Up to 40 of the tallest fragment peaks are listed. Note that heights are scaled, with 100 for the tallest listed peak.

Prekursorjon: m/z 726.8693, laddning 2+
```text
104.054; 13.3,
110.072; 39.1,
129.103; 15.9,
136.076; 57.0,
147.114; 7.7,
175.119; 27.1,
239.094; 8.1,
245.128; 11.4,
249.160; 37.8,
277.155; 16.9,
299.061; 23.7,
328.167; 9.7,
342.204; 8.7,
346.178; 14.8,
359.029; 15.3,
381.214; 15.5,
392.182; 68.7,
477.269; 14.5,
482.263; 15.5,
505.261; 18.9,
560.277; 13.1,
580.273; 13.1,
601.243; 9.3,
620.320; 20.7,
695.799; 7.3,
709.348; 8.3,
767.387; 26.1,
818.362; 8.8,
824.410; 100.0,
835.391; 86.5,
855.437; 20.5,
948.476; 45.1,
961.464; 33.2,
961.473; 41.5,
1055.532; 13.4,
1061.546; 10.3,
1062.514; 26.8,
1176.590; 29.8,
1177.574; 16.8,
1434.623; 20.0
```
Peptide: YLDLISNDESRK [fairly high]
Modifications: none | Theoretical neutral mass: 1451.7256 Da | Mass error: -1.1 ppm | Intensity explained: 42% | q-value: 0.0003 | Neutral mass: 1451.724 Da | Order not fixed by the main ion series: Y1-L2, S6-R11
Identified fragments:
129.103 → y1-H2O
136.076 → Imm-Y
147.114 → y1
249.160 → a2
277.155 → b2
342.204 → LDL internal
392.182 → b3
477.269 → a4
505.261 → b4
818.362 → y7-NH3
835.391 → y7
948.476 → y8
1176.590 → y10

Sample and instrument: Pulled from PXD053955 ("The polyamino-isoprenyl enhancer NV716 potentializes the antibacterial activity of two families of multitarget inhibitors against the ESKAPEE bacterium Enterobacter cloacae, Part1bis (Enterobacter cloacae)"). Material from Enterobacter cloacae was analysed. Cells treated overnight with probe plus NV716 were bead-lysed, clicked to desthiobiotin-PEG3-azide and enriched on streptavidin. Proteins ran briefly into a NuPAGE gel and were trypsin digested. LC-MS/MS ran on a Q Exactive Plus with HCD, label-free quantification. Experimental condition: strain: ATCC 23355; material: cell lysate; extract: streptavidin enrichment of click-labelled proteins. Peptides were produced with trypsin as the protease. The instrument in this experiment was Q Exactive Plus. These are deconvoluted peaks, so an ion of higher charge, the precursor included, can appear at its 1+ m/z.